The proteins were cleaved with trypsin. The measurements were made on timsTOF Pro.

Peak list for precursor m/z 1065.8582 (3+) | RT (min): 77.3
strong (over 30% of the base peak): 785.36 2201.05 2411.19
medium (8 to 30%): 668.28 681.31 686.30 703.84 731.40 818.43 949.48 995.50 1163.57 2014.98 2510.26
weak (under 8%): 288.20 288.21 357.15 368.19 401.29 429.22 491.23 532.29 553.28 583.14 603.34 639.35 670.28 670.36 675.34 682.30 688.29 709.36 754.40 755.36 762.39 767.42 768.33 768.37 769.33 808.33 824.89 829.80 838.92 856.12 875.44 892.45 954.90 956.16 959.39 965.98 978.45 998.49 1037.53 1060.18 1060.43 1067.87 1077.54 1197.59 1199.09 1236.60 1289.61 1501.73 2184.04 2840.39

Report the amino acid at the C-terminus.
R = arginine.

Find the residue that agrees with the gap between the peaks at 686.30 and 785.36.
Difference 99.06, in line with valine (V) (residue mass 99.07).

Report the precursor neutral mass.
It is 3194.553 Da, since (m/z − 1.00728) × 3 gives that value.

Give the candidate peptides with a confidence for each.
NNQPTMVPIPNQNVEIGNASQMSQSDIIR
Probability correct: 0.99

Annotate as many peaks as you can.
{"y2": 288.20, "b3": 357.15, "y3": 401.29, "internal PTMV": 429.22, "y5": 603.34, "internal PTMVPI": 639.35, "b6-H2O": 668.28, "y12²⁺": 675.34, "b6": 686.30, "y13²⁺": 703.84, "y6": 731.40, "b7-NH3": 768.33, "b7": 785.36, "y7": 818.43, "y15²⁺": 824.89, "y8": 949.48, "b9-NH3": 978.45, "b9": 995.50, "precursor-NH3³⁺": 1060.18, "y9": 1077.54, "y22-NH3²⁺": 1197.59, "y14-H2O": 1501.73, "b19-NH3": 2014.98, "y20-NH3": 2184.04, "y20": 2201.05, "y22": 2411.19, "y23": 2510.26}

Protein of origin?
Metalloendopeptidase (LOC106561547, A0A1S3KR74, Salmo salar), residues 221 to 249.

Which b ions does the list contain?
b3, b6, b7 and b9.

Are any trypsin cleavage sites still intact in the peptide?
No site was missed.

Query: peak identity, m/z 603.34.
m/z 603.34 is due to y5, that is, the last 5 residues (SDIIR), charge 1+.